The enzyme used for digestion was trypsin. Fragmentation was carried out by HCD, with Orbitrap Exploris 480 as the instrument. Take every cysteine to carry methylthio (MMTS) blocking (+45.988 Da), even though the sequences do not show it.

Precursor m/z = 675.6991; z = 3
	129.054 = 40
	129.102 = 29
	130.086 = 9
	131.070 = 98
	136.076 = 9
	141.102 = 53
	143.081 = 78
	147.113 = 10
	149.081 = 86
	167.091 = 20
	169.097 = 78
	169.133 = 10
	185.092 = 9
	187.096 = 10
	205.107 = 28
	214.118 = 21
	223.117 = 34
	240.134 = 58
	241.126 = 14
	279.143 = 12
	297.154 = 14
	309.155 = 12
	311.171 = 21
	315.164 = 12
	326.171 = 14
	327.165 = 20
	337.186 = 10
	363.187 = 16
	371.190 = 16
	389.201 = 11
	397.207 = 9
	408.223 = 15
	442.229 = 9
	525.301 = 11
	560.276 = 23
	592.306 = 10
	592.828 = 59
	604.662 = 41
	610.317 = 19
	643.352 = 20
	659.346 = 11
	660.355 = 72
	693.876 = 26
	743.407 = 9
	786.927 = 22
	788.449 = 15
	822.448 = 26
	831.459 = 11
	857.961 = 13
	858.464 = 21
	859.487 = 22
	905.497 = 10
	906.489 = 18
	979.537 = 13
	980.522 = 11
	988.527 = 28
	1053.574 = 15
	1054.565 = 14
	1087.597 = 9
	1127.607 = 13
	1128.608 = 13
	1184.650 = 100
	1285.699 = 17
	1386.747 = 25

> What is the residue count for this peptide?
Residue count: 21.

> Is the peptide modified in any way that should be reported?
No.

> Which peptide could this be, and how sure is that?
AAAPAASVTTPVEAKPTVSEK
Confidence: confident

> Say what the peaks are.
129.102	y1-H2O
130.086	y1-NH3
141.102	internal AP-CO
143.081	b2
147.113	y1
169.097	internal AP
214.118	b3
223.117	y4-NH3++
240.134	internal AAP
311.171	b4
326.171	internal PVE
327.165	internal PAAS
363.187	y3
389.201	internal SVTT
397.207	internal PVEA
525.301	internal PVEAK
592.828	y11++
604.662	y18+++
643.352	y12++
660.355	y6
693.876	y13++
743.407	y14++
786.927	y15++
788.449	y7
822.448	y16++
857.961	y17++
858.464	y17++ isotope
859.487	y8
906.489	y18++
988.527	y9
1087.597	y10
1184.650	y11
1285.699	y12
1386.747	y13